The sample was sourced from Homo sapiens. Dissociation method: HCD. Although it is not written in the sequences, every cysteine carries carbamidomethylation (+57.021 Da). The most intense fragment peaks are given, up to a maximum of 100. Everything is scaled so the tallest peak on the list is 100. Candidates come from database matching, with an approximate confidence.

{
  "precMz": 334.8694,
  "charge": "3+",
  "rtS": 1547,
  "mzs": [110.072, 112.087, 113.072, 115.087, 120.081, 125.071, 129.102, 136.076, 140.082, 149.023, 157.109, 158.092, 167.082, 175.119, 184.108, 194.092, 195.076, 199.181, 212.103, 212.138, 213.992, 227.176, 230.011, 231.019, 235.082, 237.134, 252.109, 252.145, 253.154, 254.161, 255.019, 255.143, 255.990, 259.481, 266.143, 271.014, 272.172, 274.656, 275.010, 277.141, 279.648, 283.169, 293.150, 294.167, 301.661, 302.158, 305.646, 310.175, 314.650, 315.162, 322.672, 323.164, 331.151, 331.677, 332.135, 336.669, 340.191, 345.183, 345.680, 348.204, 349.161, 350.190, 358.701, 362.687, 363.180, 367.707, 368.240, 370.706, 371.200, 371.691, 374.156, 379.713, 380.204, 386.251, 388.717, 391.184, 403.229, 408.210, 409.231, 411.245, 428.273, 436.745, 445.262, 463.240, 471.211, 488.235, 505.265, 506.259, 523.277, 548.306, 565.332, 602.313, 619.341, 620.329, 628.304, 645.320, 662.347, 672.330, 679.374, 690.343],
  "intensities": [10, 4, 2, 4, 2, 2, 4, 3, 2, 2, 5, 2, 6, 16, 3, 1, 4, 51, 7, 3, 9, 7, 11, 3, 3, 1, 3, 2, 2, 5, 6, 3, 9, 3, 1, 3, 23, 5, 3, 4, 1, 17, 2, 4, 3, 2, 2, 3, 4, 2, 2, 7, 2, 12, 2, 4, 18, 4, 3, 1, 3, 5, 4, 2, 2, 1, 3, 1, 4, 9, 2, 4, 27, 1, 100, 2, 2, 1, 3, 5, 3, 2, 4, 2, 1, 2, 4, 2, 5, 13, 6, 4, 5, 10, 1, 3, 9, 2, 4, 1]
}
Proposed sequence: LLPNHRPR
Estimated confidence: firm, 99%
Theoretical neutral mass: 1001.5883 Da; Mass error: -1.9 ppm; Explained intensity: 64%; Taxon: Homo sapiens; Observed mass: 1001.586 Da
Fragment assignments: 110.072 [imm H] | 112.087 [imm R-NH3] | 157.109 [y1-H2O] | 158.092 [y1-NH3] | 175.119 [y1] | 184.108 [PN-CO internal] | 199.181 [a2] | 212.103 [PN internal] | 227.176 [b2] | 252.109 [NH internal] | 254.161 [y2-H2O] | 255.143 [y2-NH3] | 259.481 [y6³⁺] | 272.172 [y2] | 274.656 [y4-NH3²⁺] | 283.169 [y4²⁺] | 294.167 [HR internal] | 331.677 [y5-NH3²⁺] | 340.191 [y5²⁺] | 349.161 [PNH internal] | 380.204 [y6-NH3²⁺] | 388.717 [y6²⁺] | 408.210 [NHR internal] | 411.245 [y3-NH3] | 428.273 [y3] | 436.745 [y7-NH3²⁺] | 445.262 [y7²⁺] | 505.265 [PNHR internal] | 548.306 [y4-NH3] | 565.332 [y4] | 602.313 [PNHRP internal] | 662.347 [y5-NH3] | 679.374 [y5]